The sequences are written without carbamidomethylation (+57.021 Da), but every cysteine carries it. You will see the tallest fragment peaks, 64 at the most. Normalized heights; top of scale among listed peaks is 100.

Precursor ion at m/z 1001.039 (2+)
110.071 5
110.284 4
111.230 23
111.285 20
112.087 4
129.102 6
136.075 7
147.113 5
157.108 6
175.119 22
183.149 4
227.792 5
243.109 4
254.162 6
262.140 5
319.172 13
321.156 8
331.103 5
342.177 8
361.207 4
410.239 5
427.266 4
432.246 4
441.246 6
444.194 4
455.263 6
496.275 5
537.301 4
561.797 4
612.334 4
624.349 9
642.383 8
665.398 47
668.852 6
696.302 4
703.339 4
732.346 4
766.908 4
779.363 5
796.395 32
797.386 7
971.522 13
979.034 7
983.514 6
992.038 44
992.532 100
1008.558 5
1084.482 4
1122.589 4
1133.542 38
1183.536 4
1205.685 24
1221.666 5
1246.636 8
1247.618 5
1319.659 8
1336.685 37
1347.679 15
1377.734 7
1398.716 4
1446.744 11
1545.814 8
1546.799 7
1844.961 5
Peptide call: RPLQEGDIVNVDITLYR (0.99)
Modified residues: none
Formula: C88H145N25O28
Calculated monoisotopic mass: 2000.0691 Da
Precursor neutral mass: 2000.063 Da
Fragment ions: 175.119: y1 | 665.398: y5 | 1205.685: y10 | 1377.734: y12 | 1844.961: y16 | 254.162: b2 | 624.349: b5 | 796.395: b7 | 1008.558: b9 | 1122.589: b10 | 561.797: b10++ | 1221.666: b11 | 1336.685: b12 | 668.852: b12++ | 157.108: y1-H2O | 321.156: y2-NH3 | 779.363: b7-NH3 | 1319.659: b12-NH3 | 766.908: b14-H2O++ | 992.038: prec-H2O++ | 992.532: prec-NH3++ | 112.087: immonium R-NH3 | 136.075: immonium Y

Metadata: The sample analysed here came from Mus musculus. Proteolysis: trypsin. For these measurements the instrument was Orbitrap Exploris 480 and fragmentation was done by HCD.